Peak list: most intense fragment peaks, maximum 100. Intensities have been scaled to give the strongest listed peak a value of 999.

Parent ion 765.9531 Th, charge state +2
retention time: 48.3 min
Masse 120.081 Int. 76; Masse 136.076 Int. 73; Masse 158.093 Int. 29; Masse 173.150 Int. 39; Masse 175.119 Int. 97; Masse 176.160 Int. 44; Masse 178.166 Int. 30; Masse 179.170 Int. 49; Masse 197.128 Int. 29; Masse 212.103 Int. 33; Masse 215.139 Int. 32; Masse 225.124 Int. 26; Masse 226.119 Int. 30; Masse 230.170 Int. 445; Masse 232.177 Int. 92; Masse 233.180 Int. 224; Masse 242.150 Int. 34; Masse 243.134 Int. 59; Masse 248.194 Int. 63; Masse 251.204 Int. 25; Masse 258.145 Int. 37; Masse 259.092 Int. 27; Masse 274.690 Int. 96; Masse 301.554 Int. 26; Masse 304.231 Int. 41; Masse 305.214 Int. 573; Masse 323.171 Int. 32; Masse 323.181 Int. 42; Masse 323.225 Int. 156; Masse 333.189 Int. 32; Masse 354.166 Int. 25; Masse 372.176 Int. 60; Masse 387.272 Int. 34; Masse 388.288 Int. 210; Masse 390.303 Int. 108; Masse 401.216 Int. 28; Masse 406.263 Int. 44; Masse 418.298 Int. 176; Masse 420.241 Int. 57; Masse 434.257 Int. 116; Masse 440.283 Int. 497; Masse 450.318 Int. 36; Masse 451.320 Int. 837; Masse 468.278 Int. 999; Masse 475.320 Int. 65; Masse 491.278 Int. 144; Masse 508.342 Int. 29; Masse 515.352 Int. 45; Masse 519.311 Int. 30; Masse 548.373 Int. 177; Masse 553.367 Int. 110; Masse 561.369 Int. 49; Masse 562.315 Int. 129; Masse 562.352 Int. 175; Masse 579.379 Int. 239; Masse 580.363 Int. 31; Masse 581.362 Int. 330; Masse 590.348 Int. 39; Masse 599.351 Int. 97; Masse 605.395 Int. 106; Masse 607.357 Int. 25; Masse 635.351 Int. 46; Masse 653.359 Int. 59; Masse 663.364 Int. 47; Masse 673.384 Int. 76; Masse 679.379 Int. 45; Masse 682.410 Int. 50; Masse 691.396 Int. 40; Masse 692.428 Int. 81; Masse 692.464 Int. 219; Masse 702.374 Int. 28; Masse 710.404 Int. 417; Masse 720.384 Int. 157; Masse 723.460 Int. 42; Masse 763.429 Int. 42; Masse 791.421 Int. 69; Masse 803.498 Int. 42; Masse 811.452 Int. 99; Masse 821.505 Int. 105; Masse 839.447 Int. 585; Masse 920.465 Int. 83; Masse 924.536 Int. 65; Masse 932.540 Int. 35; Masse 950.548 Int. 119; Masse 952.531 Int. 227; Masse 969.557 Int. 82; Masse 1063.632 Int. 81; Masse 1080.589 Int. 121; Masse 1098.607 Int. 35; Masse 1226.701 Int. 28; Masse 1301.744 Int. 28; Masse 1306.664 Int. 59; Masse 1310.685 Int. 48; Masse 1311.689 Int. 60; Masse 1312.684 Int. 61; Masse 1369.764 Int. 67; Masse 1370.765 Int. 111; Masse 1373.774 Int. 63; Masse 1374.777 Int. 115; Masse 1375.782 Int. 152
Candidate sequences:
1. (tmtpro)-YLEELQK(tmtpro) (confidence 85%)
2. (tmtpro)-YIEELQK(tmtpro) (confidence 10%)
PTMs: a TMTpro tag on the N-terminus and a TMTpro tag on K7
Formula: C58[13C]14H117N11[15N]4O20
Calculated mass: 1529.8950 Da
Precursor mass error: -2.2 ppm
Intensity explained: 55%
Backbone bonds with an ion: 6 of 6
Measured neutral mass: 1529.892 Da
Assignments under the best match: 136.076 is imm Y | 215.139 is int LE-CO | 225.124 is int LE-H2O | 242.150 is int LQ | 243.134 is int LE | 259.092 is int EE | 305.214 is tag ion | 354.166 is int LEE-H2O | 372.176 is int LEE | 440.283 is a1 | 451.320 is y1 | 468.278 is b1 | 553.367 is a2 | 561.369 is y2-H2O | 562.352 is y2-NH3 | 579.379 is y2 | 581.362 is b2 | 682.410 is a3 | 692.464 is y3 | 710.404 is b3 | 803.498 is y4-H2O | 811.452 is a4 | 821.505 is y4 | 839.447 is b4 | 924.536 is a5 | 932.540 is y5-H2O | 950.548 is y5 | 952.531 is b5 | 1063.632 is y6 | 1080.589 is b6

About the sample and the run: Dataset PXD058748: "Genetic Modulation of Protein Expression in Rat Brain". The sample analysed here came from Rattus norvegicus. Digest: trypsin. The instrument in this experiment was Orbitrap Fusion; ions were fragmented by HCD.